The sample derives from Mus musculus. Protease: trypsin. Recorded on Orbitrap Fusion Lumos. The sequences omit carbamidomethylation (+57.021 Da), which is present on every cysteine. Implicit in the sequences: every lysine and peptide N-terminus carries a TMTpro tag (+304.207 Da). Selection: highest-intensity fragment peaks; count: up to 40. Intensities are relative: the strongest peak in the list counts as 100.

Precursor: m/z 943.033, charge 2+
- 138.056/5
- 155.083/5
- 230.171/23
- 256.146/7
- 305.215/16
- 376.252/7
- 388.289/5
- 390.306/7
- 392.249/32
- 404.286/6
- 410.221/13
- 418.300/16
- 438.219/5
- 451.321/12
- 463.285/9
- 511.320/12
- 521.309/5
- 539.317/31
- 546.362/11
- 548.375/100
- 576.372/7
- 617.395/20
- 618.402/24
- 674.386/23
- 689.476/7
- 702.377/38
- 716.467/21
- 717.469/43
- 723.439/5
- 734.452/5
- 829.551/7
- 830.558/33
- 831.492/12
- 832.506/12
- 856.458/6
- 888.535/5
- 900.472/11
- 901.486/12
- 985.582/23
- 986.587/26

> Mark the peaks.
451.321 is y1+; 548.375 is y2+; 734.452 is y3+; 831.492 is y4+; 888.535 is y5+; 985.582 is y6+; 392.249 is b1+; 539.317 is b2+; 702.377 is b3+; 900.472 is b5+; 521.309 is b2-H2O+; 511.320 is a2+; 674.386 is a3+; 155.083 is PG internal; 305.215 is cleaved tag; 986.587 is y6+ isotope

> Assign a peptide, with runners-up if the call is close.
  SFYPTPGPWPK: 99%

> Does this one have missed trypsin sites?
Zero missed sites.

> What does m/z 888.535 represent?
Peak m/z 888.535 -> y5+: the last 5 residues (GPWPK), charge 1+.

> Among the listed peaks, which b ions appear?
b1, b2, b3 and b5.

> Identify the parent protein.
Microtubule cross-linking factor 3 (Mtcl3, Q6NZL0), residues 795 to 805.